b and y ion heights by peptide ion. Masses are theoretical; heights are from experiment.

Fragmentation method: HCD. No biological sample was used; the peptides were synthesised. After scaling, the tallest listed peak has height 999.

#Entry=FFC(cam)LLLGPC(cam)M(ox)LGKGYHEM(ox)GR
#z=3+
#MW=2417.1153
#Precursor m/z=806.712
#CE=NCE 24
> '295.144' '107' b2
> '455.175' '210' b3
> '568.259' '146' b4
> '681.343' '154' b5
> '784.344' '213' y13^2
> '794.427' '170' b6
> '812.855' '999' y14^2
> '851.448' '63' b7
> '869.397' '455' y15^2
> '925.939' '245' y16^2
> '982.481' '210' y17^2
> '1062.496' '77' y18^2

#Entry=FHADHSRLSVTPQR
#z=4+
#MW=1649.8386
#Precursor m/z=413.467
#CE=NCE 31
> '175.119' '250' y1
> '200.619' '199' y3^2
> '251.143' '27' y4^2
> '285.135' '348' b2
> '303.178' '166' y2
> '304.632' '28' b5^2
> '351.174' '90' b9^3
> '356.172' '48' b3
> '384.197' '46' b10^3
> '394.223' '29' y10^3
> '400.230' '999' y3
> '426.199' '62' b7^2
> '456.244' '14' y12^3
> '471.199' '53' b4
> '482.741' '77' b8^2
> '501.278' '82' y4
> '501.931' '68' y13^3
> '522.301' '49' y9^2
> '526.257' '463' b9^2
> '575.791' '105' b10^2
> '590.831' '30' y10^2
> '600.346' '33' y5
> '648.344' '29' y11^2
> '683.863' '29' y12^2
> '1051.507' '17' b9

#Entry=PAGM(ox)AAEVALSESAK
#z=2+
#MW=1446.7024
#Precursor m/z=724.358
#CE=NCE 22
> '147.113' '466' y1
> '169.097' '937' b2
> '218.150' '248' y2
> '226.119' '389' b3
> '305.182' '351' y3
> '373.154' '654' b4
> '434.225' '300' y4
> '444.191' '677' b5
> '515.228' '892' b6
> '521.257' '579' y5
> '634.341' '310' y6
> '640.314' '290' y13^2
> '644.271' '527' b7
> '675.832' '269' y14^2
> '705.378' '999' y7
> '743.339' '497' b8
> '804.446' '539' y8
> '927.460' '296' b10
> '933.489' '660' y9
> '1004.526' '757' y10
> '1075.563' '621' y11
> '1279.620' '479' y13

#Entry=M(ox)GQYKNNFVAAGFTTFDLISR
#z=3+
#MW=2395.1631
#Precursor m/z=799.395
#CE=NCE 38
> '175.119' '607' y1
> '205.064' '184' b2
> '262.151' '230' y2
> '333.123' '420' b3
> '375.235' '149' y3
> '426.687' '218' b7^2
> '488.319' '999' y4
> '496.186' '172' b4
> '500.221' '333' b8^2
> '603.346' '309' y5
> '624.281' '38' b5
> '738.324' '114' b6
> '750.414' '411' y6
> '851.462' '516' y7
> '852.367' '297' b7
> '952.510' '647' y8
> '999.435' '234' b8
> '1099.578' '235' y9
> '1156.600' '699' y10
> '1227.637' '265' y11
> '1298.674' '455' y12

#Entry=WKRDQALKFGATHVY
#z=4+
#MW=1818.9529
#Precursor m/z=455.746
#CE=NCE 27
> '182.081' '528' y1
> '236.145' '8' b3^2
> '281.150' '233' y2
> '293.658' '131' b4^2
> '324.161' '6' y6^2
> '357.688' '10' b5^2
> '391.889' '71' b9^3
> '393.206' '29' b6^2
> '397.695' '90' y7^2
> '410.896' '19' b10^3
> '412.224' '23' y11^3
> '418.208' '23' y3
> '434.575' '9' b11^3
> '449.748' '93' b7^2
> '461.743' '20' y8^2
> '468.258' '9' b12^3
> '471.283' '10' b3
> '502.600' '169' y13^3
> '513.796' '110' b8^2
> '513.944' '999' b13^3
> '518.285' '28' y9^2
> '519.256' '31' y4
> '545.298' '370' y14^3
> '546.967' '158' b14^3
> '553.803' '21' y10^2
> '586.310' '32' b4
> '587.330' '25' b9^2
> '590.293' '25' y5
> '617.833' '35' y11^2
> '647.315' '107' y6
> '651.359' '17' b11^2
> '675.346' '6' y12^2
> '701.883' '131' b12^2
> '770.413' '110' b13^2
> '785.405' '9' b6
> '794.383' '49' y7
> '898.489' '40' b7
> '922.478' '8' y8

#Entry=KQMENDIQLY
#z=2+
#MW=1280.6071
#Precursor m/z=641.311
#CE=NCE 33
> '182.081' '953' y1
> '257.161' '50' b2
> '295.165' '307' y2
> '373.661' '109' b6^2
> '388.201' '44' b3
> '517.244' '54' b4
> '631.287' '83' b5
> '746.314' '999' b6
> '859.398' '583' b7
> '987.456' '631' b8
> '1100.541' '105' b9

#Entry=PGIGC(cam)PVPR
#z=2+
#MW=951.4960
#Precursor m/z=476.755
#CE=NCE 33
> '155.081' '731' b2
> '175.119' '120' y1
> '234.650' '13' y4^2
> '268.166' '157' b3
> '272.172' '174' y2
> '314.665' '41' y5^2
> '325.187' '82' b4
> '371.240' '33' y3
> '468.293' '600' y4
> '485.218' '87' b5
> '628.324' '193' y5
> '681.339' '48' b7
> '685.345' '999' y6
> '798.429' '305' y7
> '855.451' '769' y8

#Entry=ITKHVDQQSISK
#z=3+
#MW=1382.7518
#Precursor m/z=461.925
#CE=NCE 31
> '147.113' '196' y1
> '215.139' '109' b2
> '234.145' '357' y2
> '347.229' '67' y3
> '347.698' '139' b6^2
> '403.206' '56' y7^2
> '411.727' '26' b7^2
> '434.261' '142' y4
> '452.740' '23' y8^2
> '475.756' '29' b8^2
> '480.293' '23' b4
> '519.272' '70' b9^2
> '521.270' '773' y9^2
> '562.320' '122' y5
> '579.361' '21' b5
> '585.317' '344' y10^2
> '619.330' '36' b11^2
> '635.841' '999' y11^2
> '690.378' '129' y6
> '694.388' '23' b6
> '805.405' '225' y7
> '904.473' '180' y8
> '1037.537' '52' b9
> '1041.532' '125' y9

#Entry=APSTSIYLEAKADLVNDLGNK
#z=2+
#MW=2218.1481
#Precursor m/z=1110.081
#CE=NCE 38
> '147.113' '383' y1
> '169.097' '463' b2
> '256.129' '289' b3
> '261.156' '485' y2
> '318.177' '999' y3
> '357.177' '281' b4
> '431.261' '788' y4
> '444.209' '257' b5
> '546.288' '405' y5
> '557.293' '125' b6
> '660.331' '842' y6
> '674.343' '82' b13^2
> '720.356' '124' b7
> '759.400' '421' y7
> '872.484' '376' y8
> '987.511' '244' y9
> '1058.548' '503' y10
> '1186.643' '239' y11
> '1232.652' '84' b12
> '1257.680' '331' y12
> '1386.722' '251' y13
> '1499.806' '128' y14
> '1662.870' '217' y15

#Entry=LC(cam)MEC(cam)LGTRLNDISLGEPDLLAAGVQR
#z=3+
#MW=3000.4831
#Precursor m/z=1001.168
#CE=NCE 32
> '175.119' '203' y1
> '274.122' '449' b2
> '303.178' '67' y2
> '402.246' '20' y3
> '405.162' '95' b3
> '459.267' '195' y4
> '520.298' '129' y10^2
> '530.305' '260' y5
> '534.205' '72' b4
> '561.249' '22' b9^2
> '601.342' '536' y6
> '694.236' '43' b5
> '714.426' '287' y7
> '732.326' '141' b12^2
> '827.510' '295' y8
> '832.384' '37' b14^2
> '942.537' '104' y9
> '1039.589' '999' y10
> '1098.093' '60' y21^2
> '1168.632' '99' y11
> '1225.654' '344' y12
> '1234.650' '48' y23^2
> '1236.600' '35' b22^2
> '1338.738' '51' y13
> '1364.692' '51' y25^2
> '1425.770' '121' y14
> '1463.644' '118' b12